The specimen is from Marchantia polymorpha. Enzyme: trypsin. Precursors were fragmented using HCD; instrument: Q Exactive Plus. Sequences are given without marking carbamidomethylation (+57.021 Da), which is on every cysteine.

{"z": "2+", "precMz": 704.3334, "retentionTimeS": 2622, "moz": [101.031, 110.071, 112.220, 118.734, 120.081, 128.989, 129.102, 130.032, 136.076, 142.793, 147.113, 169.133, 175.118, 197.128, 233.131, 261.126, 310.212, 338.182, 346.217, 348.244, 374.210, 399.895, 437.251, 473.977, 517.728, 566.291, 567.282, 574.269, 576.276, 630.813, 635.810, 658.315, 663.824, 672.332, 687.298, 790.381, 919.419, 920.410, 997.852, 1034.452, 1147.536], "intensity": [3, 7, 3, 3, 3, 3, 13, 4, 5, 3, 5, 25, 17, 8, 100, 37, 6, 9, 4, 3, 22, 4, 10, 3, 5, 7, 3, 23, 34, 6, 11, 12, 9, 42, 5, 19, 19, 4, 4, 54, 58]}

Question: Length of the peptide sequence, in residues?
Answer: The peptide has 11 residues.

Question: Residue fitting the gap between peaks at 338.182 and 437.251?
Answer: Peak-to-peak difference 99.069; matches valine (V), residue mass 99.068.

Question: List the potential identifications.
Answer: M(ox)IIDESHEVYR 99%

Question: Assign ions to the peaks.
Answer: 233.131 a2, 1147.536 y9, 1034.452 y8, 672.332 precursor-CH4SO^2+, 261.126 b2, 574.269 y9^2+, 374.210 b3, 919.419 y7, 790.381 y6, 175.118 y1, 437.251 y3, 338.182 y2, 197.128 b2-CH4SO, 110.071 Imm-H, 566.291 y4, 630.813 y10^2+, 310.212 b3-CH4SO, 687.298 b6-H2O, 136.076 Imm-Y, 517.728 y8^2+, 346.217 a3